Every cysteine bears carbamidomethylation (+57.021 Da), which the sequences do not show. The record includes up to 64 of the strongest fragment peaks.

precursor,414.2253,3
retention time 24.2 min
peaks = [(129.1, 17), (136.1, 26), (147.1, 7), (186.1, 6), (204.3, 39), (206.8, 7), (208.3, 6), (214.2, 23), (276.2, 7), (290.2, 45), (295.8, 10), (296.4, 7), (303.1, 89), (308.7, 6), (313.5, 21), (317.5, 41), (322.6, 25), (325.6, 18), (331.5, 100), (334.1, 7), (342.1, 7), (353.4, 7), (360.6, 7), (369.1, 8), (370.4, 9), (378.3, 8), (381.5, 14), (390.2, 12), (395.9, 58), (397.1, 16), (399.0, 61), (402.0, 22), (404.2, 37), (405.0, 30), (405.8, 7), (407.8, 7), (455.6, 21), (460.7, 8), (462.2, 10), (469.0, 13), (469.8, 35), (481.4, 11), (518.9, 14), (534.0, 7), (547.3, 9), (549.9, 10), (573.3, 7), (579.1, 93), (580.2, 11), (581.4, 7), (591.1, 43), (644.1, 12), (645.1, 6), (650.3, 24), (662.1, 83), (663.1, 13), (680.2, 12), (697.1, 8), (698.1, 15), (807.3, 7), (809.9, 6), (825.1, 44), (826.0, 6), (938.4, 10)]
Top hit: FKADEAYLVGK
Assignment confidence: near certain, 99%
Elemental formula: C58H89N13O17; Monoisotopic mass: 1239.6499 Da; Error: +3.3 ppm; Matched intensity: 57%; From protein: Pyruvate carboxylase (C8U37_10548, A0A2T5IMW3); Position in protein: 42-52; Protein's organism: Trichococcus patagoniensis; Precursor neutral mass: 1239.654 Da; Order not shown by the fragments: K2-D4
Assignments: 147.1 [y1], 303.1 [y3], 579.1 [y5], 290.2 [y5^2], 650.3 [y6], 325.6 [y6^2], 390.2 [y7^2], 547.3 [y10^2], 462.2 [b4], 591.1 [b5], 662.1 [b6], 331.5 [b6^2], 825.1 [b7], 938.4 [b8], 469.8 [b8^2], 518.9 [b9^2], 644.1 [b6-H2O], 322.6 [b6-H2O^2], 404.2 [b7-H2O^2], 460.7 [b8-H2O^2], 136.1 [imm(Y)], 580.2 [y5 isotope], 663.1 [b6 isotope], 826.0 [b7 isotope]

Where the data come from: The analysed material came from Trichococcus patagoniensis. Sample conditions: strain: DSM 18806T; material: cells; treatment: growth at 30 °C; extract: French press lysate, in-gel tryptic digest; fraction: gel slice d. Protease used: trypsin. Instrument = LTQ Orbitrap; fragmentation = CID. MS2 resolution: low (0.5 m/z tolerance).